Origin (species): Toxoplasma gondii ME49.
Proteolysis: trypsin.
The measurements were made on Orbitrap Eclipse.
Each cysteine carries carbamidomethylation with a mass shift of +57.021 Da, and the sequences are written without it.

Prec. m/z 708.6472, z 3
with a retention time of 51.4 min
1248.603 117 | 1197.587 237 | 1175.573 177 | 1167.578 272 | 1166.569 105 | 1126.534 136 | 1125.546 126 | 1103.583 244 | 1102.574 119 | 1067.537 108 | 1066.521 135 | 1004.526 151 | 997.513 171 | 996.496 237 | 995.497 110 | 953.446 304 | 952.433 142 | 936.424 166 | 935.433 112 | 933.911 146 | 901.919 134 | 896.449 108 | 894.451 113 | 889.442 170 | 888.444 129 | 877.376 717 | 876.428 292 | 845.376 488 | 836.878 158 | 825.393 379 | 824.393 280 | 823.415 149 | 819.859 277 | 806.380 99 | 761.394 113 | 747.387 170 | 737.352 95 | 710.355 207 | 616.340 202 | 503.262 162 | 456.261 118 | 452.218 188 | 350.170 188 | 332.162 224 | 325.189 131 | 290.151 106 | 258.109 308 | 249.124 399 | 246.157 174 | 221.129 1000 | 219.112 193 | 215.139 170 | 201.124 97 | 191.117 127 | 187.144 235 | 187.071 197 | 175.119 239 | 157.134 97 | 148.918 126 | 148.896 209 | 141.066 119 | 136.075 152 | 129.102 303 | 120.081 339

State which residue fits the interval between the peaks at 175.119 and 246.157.
The spacing comes out at 71.038. That corresponds to alanine (A), residue mass 71.037.

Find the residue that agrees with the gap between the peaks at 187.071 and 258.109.
They sit 71.038 apart, and that matches alanine (A) (residue mass 71.037).

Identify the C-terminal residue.
The residue is arginine (R).

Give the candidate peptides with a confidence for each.
ADAIDM(ox)QDDEKEMLQEAR (99%)

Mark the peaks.
877.376 is y14^2; 845.376 is y14-64^2; 258.109 is b3; 876.428 is y7; 819.859 is y13^2; 175.119 is y1; 616.340 is y5; 187.071 is b2; 246.157 is y2; 747.387 is y6; 503.262 is y4; 1004.526 is y8; 933.911 is y15^2; 901.919 is y15-64^2; 1248.603 is y10

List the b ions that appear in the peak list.
b2 and b3.

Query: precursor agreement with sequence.
By calculation the m/z is 708.6455, which means an error of +2.4 ppm.

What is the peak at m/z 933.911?
Ion: y15^2. m/z: 933.911. Corresponds to the last 15 residues (IDMQDDEKEMLQEAR), charge 2+.

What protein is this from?
Myb family DNA-binding domain-containing protein (TGME49_275480, S8GDA5), residues 162 to 179.